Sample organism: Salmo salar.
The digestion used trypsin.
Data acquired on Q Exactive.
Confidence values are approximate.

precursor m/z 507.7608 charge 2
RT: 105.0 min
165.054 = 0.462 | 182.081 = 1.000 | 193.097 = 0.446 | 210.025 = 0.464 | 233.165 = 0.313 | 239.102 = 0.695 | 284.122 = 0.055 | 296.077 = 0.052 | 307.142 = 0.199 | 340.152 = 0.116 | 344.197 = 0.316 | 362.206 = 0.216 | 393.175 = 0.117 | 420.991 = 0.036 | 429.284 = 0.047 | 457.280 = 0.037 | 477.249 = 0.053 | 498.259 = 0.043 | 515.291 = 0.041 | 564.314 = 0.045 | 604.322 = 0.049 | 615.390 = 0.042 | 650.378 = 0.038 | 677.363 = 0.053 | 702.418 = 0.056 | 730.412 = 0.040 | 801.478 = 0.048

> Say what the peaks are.
182.081 = y1, 239.102 = y2, 340.152 = y3, 362.206 = b3, 393.175 = y4-H2O, 344.197 = b3-H2O, 457.280 = b4-H2O, 233.165 = a2

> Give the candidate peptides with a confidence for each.
LFTLEATGY
Match confidence: secure

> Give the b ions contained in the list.
b3.